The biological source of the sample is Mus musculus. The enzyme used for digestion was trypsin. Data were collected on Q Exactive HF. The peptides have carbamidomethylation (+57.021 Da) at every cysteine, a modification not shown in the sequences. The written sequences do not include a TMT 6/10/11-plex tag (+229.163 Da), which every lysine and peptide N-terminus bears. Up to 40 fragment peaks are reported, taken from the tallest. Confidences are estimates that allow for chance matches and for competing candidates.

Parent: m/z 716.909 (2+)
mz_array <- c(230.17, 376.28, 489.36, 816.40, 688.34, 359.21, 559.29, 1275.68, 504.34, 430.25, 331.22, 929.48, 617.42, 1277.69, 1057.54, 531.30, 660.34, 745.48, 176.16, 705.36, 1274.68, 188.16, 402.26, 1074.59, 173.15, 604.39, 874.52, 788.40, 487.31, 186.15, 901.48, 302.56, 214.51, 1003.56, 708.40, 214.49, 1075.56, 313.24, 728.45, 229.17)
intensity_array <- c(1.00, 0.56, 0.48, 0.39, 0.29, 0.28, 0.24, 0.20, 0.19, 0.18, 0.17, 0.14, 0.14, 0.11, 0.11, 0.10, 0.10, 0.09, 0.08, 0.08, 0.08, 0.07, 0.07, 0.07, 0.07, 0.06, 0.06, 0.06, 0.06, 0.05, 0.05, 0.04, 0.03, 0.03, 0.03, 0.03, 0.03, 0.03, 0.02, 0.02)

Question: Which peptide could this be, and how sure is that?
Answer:
1) EAEEQLQK: near certain

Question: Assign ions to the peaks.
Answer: [(376.28, "y1 +K"), (504.34, "y2 +Q"), (617.42, "y3 +L"), (745.48, "y4 +Q"), (874.52, "y5 +E"), (1003.56, "y6 +E"), (1074.59, "y7 +A"), (359.21, "b1 +E"), (430.25, "b2 +A"), (559.29, "b3 +E"), (688.34, "b4 +E"), (816.40, "b5 +Q"), (929.48, "b6 +L"), (1057.54, "b7 +Q"), (487.31, "y2-NH3"), (728.45, "y4-NH3"), (331.22, "a1"), (402.26, "a2"), (531.30, "a3"), (660.34, "a4"), (788.40, "a5"), (901.48, "a6"), (708.40, "precursor-NH3^2+"), (230.17, "intact tag")]

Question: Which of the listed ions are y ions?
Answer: y1, y2, y3, y4, y5, y6 and y7.